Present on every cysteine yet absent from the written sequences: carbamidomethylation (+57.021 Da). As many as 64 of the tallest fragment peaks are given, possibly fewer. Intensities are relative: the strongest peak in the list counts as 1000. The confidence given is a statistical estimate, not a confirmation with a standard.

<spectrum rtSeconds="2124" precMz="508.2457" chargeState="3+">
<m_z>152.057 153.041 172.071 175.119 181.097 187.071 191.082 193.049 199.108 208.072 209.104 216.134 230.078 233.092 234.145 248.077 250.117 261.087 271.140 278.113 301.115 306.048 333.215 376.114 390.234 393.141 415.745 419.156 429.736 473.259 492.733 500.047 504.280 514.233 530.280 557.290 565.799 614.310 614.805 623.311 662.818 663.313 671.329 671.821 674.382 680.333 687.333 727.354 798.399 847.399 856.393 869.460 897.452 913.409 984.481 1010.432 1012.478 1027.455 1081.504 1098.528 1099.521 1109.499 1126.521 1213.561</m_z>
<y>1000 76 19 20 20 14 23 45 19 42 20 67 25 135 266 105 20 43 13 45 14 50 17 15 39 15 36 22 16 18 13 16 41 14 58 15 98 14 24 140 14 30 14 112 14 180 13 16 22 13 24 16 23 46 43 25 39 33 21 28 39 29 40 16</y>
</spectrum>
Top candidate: YNDANDRAVNGVSK (confidence 0.99)
Precursor mass error: -1.3 ppm
Explained intensity: 37%
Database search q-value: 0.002
Protein match: Outer membrane porin (SPO3430, Q5LMY2)
Location: 41-54
Specificity: one end was not made by the enzyme
Peak labels: 234.15: y2, 680.33: y13++, 623.31: y12++, 671.82: y13-NH3++, 565.80: y11++, 216.13: y2-H2O, 530.28: y10++, 278.11: b2, 261.09: b2-NH3, 504.28: y5, 390.23: y4, 415.75: y8++, 250.12: a2, 473.26: y9++, 333.22: y3, 376.11: b3-NH3, 557.29: y11-NH3++, 393.14: b3, 614.31: y12-H2O++, 301.12: internal NDA, 671.33: y13-H2O++, 674.38: y7, 271.14: internal VNG

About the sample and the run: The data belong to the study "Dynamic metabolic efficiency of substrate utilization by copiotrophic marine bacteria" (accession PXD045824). Organisms in this study: Alteromonas macleodii and Ruegeria pomeroyi DSS-3. Sample details: strain: DSS-3; material: cells; medium: glucose + acetate. Proteolysis was carried out with trypsin. Measurements were performed with Orbitrap Fusion as the instrument.